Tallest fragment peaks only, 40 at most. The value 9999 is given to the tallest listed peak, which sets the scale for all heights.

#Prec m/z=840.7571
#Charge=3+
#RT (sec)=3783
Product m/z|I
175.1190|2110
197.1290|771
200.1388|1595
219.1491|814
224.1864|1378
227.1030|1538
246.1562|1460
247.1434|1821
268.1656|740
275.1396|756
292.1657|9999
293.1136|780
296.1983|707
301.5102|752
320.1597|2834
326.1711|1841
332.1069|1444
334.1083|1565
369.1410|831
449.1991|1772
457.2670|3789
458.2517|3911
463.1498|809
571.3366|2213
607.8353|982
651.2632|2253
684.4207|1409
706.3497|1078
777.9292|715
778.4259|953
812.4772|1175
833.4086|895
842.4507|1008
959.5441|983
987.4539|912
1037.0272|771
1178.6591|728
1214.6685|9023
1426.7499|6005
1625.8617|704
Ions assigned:
| m/z | ion |
|---|---|
| 175.1190 | y1 +R |
| 458.2517 | y3 +PW |
| 571.3366 | y4 +L |
| 684.4207 | y5 +I |
| 812.4772 | y6 +Q |
| 959.5441 | y7 +F |
| 1214.6685 | y10 +PGT |
| 607.8353 | y10^2 |
| 1426.7499 | y12 +PD |
| 777.9292 | y13^2 +K |
| 1625.8617 | y14 +A |
| 320.1597 | b2 +[Carbamidomethyl]-VY |
| 449.1991 | b3 +E |
| 651.2632 | b5 +SD |
| 292.1657 | a2 |
| 200.1388 | int. AK |
| 293.1136 | int. YE |
| 332.1069 | int. ESD |
| 334.1083 | int. SDM |
| 463.1498 | int. ESDM |
| 778.4259 | y13^2 M+1 |
Ranking: {"[Carbamidomethyl]-VYESDMIAKPDPGTFQILPWR": 0.70, "something unlisted": 0.30}
Precursor neutral mass: 2519.249 Da

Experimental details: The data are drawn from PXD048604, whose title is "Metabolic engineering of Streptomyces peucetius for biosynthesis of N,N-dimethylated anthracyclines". Origin (species): Streptomyces peucetius subsp. caesius. Digestion was done with trypsin. MS/MS on Q Exactive HF, fragmentation by HCD.